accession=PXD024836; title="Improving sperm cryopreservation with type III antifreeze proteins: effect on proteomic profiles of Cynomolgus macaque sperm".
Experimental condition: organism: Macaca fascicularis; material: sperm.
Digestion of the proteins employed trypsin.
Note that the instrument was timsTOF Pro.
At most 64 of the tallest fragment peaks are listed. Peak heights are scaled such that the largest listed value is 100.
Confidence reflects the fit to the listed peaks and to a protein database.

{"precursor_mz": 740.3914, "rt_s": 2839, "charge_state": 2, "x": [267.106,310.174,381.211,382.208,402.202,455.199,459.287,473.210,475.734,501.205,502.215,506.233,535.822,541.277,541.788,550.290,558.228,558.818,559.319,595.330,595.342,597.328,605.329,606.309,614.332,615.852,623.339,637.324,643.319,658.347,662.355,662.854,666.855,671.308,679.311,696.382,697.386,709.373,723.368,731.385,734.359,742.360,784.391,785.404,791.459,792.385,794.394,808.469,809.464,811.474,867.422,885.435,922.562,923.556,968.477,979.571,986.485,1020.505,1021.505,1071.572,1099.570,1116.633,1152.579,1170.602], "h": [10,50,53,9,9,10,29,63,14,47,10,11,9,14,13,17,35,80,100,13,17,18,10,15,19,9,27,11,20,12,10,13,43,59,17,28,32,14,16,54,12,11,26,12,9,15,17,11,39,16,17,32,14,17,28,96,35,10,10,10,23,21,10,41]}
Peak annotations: 559.319 [y10^2+ 13C], 979.571 [y9], 558.818 [y10^2+], 473.210 [a4], 671.308 [b6], 731.385 [precursor-18^2+], 381.211 [y3], 310.174 [y2], 501.205 [b4], 666.855 [y12^2+], 1170.602 [b11], 809.464 [y7], 986.485 [b9], 558.228 [b5], 885.435 [b8], 696.382 [y6], 968.477 [b9-18], 623.339 [y11^2+], 784.391 [b7], 1099.570 [b10], 1116.633 [y10], 643.319 [a6], 614.332 [y11-18^2+], 550.290 [b10^2+], 595.342 [y5], 867.422 [b8-18], 541.277 [b10-18^2+], 922.562 [y8], 658.347 [y12-17^2+], 267.106 [EH internal], 1152.579 [b11-18], 1071.572 [a10], 791.459 [y7-18]
Rank 1: FSEHGLLTTIAYK
Certainty: 50%
Competing matches: FSEHGLLTTLAYK [50%]
Precursor neutral mass: 1478.768 Da